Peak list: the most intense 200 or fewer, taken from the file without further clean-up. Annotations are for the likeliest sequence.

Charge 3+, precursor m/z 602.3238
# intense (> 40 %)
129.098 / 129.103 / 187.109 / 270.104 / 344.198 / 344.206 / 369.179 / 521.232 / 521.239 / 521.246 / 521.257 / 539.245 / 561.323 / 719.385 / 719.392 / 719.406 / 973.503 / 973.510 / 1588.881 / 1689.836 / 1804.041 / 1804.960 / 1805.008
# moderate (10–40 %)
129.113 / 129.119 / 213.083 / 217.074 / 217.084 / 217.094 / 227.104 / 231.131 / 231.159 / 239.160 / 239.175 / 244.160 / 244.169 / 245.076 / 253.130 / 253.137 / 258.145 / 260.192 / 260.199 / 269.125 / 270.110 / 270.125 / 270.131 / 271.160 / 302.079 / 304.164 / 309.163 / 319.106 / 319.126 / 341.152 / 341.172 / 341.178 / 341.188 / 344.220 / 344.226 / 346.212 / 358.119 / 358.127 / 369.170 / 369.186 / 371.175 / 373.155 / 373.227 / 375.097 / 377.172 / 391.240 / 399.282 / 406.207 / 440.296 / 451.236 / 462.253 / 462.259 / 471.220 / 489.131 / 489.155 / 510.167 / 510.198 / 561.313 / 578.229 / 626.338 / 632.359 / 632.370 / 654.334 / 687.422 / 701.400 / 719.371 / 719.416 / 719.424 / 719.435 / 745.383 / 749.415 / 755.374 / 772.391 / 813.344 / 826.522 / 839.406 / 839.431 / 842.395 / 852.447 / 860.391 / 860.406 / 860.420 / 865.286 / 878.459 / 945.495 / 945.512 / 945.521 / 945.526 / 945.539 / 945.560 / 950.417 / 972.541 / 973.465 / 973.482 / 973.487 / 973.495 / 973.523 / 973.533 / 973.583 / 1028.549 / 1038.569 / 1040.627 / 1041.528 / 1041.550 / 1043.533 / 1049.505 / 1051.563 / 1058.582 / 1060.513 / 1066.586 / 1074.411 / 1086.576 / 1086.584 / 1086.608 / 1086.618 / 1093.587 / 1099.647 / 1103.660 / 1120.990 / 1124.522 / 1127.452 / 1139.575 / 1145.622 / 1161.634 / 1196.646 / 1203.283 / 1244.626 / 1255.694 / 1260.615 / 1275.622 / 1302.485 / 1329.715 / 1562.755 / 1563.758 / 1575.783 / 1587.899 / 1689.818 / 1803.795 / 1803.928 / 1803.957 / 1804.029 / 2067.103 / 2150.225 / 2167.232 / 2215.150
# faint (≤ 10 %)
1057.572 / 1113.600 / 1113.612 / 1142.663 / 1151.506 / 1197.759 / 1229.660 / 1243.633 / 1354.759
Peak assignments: R immonium at 129.113; b2 at 217.084; y2 at 260.199; y4 at 462.253; y5 at 561.323; y6 at 632.359; y7 at 719.392; b7-H2O at 755.374; b8-H2O at 842.395; b8 at 860.406; a9 at 945.495; y9 at 945.560; b9 at 973.495; a10 at 1058.582; b10 at 1086.584; y11-NH3 at 1086.608; b12 at 1244.626; y15 at 1588.881; parent at 1804.960
Best match: SEDTIRASLISAVSDKL
Reliability: strong
PTMs: none; Calculated monoisotopic mass: 1803.9578 Da; Precursor error: -4.6 ppm; Bond coverage: 8 of 16; Source protein: Tumor susceptibility gene 101 protein (TSG101, Q99816); Organism: Homo sapiens; Neutral mass: 1803.950 Da; Order not shown by the fragments: S1-E2, D3-S8, S14-D15, K16-L17

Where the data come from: The biological material was derived from Homo sapiens. Sample conditions: run type: fraction series; strain: IHW09090; material: HLA-homozygous B lymphoblastoid cells; medium: RPMI with 15% fetal bovine serum and sodium pyruvate; extract: HLA-DQ-bound peptides (SPVL3 antibody affinity eluate); fraction: RP-HPLC fraction 24. The spectra come from peptides that were not subjected to protease digestion. Acquisition instrument: TripleTOF 5600.